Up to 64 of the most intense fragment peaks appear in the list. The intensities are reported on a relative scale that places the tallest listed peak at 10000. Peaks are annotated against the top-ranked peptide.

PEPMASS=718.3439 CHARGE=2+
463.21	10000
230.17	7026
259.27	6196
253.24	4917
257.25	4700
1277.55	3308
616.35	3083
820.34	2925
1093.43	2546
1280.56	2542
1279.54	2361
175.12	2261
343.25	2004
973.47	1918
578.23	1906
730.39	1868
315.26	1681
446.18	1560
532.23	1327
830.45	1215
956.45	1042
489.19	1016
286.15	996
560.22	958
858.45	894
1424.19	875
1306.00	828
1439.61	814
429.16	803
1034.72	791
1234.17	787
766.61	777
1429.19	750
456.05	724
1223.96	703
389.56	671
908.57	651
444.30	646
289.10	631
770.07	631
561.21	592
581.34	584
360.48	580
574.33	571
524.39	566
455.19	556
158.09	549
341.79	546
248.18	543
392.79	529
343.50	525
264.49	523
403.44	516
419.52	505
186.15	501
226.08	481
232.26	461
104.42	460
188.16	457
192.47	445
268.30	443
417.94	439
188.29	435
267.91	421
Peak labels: y1 +R 175.12, y3 +C[+57.0215]Q 463.21, y4 +N[+0.9840] 578.23, y6 +NQ 820.34, y9 +TGD 1093.43, b1 +[+229.1629]-I 343.25, b2 +T 444.30, b4 +GD 616.35, b5 +N 730.39, b6 +Q 858.45, b7 +N[+0.9840] 973.47, y1-NH3 158.09, y2-NH3 286.15, y3-NH3 446.18, y4-H2O 560.22, y4-NH3 561.21, b7-NH3 956.45, a1 315.26, a6 830.45, intact tag 230.17
Candidate peptides:
  [+229.1629]-ITGDNQN[+0.9840]C[+57.0215]QR (0.99)
Molecular formula: C53[13C]4H95N18[15N]O22S
Calculated mass: 1434.6724 Da
Mass error: +0.6 ppm
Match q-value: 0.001

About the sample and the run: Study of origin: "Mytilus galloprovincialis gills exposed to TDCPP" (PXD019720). The biological source of the sample is Mytilus galloprovincialis. Experimental condition: run type: fraction series; material: gills; mixed conditions: control, solvent control (acetone) and TDCPP 10 µg/L at 7 and 28 days; extract: high pH reversed-phase peptide fraction; fraction: fraction 1. Proteolysis: trypsin. Measurements were performed with LTQ Orbitrap Elite as the instrument.